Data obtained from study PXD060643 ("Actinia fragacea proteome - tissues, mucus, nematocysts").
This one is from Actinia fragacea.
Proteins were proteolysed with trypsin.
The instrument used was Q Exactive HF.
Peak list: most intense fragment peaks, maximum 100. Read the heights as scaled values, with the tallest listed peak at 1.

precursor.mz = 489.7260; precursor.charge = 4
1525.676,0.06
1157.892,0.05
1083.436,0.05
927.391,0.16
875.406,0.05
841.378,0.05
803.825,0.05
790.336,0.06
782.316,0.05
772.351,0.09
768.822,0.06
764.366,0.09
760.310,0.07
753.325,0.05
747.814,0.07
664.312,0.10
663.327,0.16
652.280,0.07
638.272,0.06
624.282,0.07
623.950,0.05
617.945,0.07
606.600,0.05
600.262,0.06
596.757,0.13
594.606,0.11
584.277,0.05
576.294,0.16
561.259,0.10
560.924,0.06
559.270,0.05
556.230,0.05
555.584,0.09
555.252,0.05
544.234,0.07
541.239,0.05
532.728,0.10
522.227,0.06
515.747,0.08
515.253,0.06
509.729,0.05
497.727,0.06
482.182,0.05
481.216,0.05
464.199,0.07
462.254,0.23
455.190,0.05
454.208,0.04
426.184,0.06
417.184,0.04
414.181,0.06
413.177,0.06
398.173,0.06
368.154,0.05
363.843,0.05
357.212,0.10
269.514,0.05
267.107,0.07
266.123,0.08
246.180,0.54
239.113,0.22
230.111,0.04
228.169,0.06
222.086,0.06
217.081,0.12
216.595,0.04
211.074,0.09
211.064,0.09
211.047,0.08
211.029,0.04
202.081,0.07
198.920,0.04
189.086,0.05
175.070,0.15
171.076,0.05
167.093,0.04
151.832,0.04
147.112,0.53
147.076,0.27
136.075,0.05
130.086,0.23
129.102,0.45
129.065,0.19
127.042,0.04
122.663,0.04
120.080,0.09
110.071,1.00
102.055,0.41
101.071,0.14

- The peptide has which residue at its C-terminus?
  Residue: lysine (K).

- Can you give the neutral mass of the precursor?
  Take the m/z, subtract 1.00728, multiply what remains by 4, and you get 1954.875 Da.

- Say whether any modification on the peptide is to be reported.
  No modifications to list.

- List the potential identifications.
  SSTHETFHHQTSNSEVK
Posterior probability: 99%
Next best: nothing close

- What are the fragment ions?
  110.071 -> H immonium | 246.180 -> y2 | 147.112 -> y1 | 129.102 -> y1-H2O | 102.055 -> E immonium | 147.076 -> a2 | 462.254 -> y4 | 130.086 -> y1-NH3 | 239.113 -> int(TH) | 576.294 -> y5 | 927.391 -> b8 | 663.327 -> y6 | 175.070 -> b2 | 101.071 -> Q immonium | 596.757 -> b10++ | 217.081 -> int(SE) | 594.606 -> y15+++ | 532.728 -> b9++ | 561.259 -> y14+++ isotope | 357.212 -> y3-H2O | 120.080 -> F immonium | 764.366 -> y7 | 772.351 -> y13++ | 266.123 -> int(HQ) | 747.814 -> b13++ | 267.107 -> int(HE) | 464.199 -> b8++ | 202.081 -> int(SN) | 560.924 -> y14+++ | 228.169 -> y2-H2O | 1525.676 -> y13-H2O | 638.272 -> b11-H2O++ | 790.336 -> b7 | 398.173 -> b10+++ | 515.253 -> y9++ | 413.177 -> b4 | 455.190 -> b8-H2O++ | 189.086 -> int(ST) | 875.406 -> y8-NH3 | 559.270 -> y5-NH3 | 368.154 -> int(THE) | 171.076 -> int(ST-H2O) | 230.111 -> int(QT)